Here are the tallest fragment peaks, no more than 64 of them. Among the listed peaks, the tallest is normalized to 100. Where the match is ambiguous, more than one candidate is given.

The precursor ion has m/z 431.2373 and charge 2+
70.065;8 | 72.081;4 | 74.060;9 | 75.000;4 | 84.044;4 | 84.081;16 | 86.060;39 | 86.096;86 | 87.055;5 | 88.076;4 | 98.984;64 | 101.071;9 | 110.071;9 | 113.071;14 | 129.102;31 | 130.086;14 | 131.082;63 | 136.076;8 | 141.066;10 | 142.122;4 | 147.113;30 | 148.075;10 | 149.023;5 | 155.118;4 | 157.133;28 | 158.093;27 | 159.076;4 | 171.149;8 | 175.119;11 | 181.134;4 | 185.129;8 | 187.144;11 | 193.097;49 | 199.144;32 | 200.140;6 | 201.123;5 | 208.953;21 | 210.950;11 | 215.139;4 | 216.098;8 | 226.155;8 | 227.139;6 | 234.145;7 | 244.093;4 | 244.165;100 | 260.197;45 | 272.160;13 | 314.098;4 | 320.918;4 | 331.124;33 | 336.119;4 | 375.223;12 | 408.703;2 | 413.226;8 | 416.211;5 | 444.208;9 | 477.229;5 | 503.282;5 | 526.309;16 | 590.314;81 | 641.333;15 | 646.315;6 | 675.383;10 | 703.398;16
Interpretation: (cam)-TLSQDLK 80%
Precursor neutral mass: 860.460 Da
Interpreted peaks: 74.060 is immonium T | 84.044 is immonium Q-17 | 84.081 is immonium K-17 | 86.096 is immonium L/I | 101.071 is immonium Q | 129.102 is y1-18 | 130.086 is y1-17 | 131.082 is a1 | 147.113 is y1 | 159.076 is b1 | 201.123 is int LS | 216.098 is int SQ | 244.093 is int QD | 244.165 is a2 | 260.197 is y2 | 272.160 is b2 | 331.124 is int SQD | 375.223 is y3 | 444.208 is int LSQD | 503.282 is y4 | 590.314 is y5 | 703.398 is y6

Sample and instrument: The sample: organism: Helicobacter pylori. Proteins were proteolysed with trypsin.